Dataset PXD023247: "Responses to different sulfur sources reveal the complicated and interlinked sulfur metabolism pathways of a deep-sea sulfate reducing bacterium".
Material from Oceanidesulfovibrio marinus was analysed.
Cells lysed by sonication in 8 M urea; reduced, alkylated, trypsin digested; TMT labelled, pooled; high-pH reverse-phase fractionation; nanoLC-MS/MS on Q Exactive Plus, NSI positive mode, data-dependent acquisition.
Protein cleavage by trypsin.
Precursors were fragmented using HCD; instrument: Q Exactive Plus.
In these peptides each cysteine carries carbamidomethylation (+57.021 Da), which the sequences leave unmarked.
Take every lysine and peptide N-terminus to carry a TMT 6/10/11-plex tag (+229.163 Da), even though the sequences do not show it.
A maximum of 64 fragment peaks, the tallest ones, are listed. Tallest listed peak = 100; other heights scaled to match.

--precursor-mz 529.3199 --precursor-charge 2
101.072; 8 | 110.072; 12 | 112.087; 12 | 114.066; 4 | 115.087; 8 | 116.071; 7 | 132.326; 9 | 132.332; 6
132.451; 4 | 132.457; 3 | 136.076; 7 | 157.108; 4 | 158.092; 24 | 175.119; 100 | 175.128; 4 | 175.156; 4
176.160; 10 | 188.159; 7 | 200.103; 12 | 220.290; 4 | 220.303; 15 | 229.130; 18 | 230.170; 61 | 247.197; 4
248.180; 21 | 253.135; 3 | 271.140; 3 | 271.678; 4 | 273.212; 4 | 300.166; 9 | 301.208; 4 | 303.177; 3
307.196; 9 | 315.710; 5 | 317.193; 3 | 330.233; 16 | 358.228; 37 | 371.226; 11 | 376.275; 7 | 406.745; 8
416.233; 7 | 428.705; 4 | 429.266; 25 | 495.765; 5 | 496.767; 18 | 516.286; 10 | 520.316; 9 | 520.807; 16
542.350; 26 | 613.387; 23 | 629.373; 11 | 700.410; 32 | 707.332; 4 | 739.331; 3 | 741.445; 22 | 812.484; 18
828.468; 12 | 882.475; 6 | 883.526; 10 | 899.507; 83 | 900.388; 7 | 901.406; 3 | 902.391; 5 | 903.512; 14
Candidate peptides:
- QAIAQAAR (confidence 99%)
Error: +0.9 ppm; Backbone bonds with an ion: 7 of 7; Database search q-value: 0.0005; Neutral mass: 1056.625 Da; Order taken from the database: none
Peak labels: y1 = 175.12, y3 = 317.19, y5 = 516.29, y6 = 629.37, y7 = 700.41, b1 = 358.23, b2 = 429.27, b3 = 542.35, b4 = 613.39, b5 = 741.45, b6 = 812.48, b7 = 883.53, y1-H2O = 157.11, y1-NH3 = 158.09, y2-NH3 = 229.13, y3-NH3 = 300.17, a1 = 330.23, parent-H2O^2+ = 520.32, parent-NH3^2+ = 520.81, int AQ = 200.10, int AQA = 271.14, Q immonium = 101.07, R-NH3 immonium = 112.09, whole tag = 230.17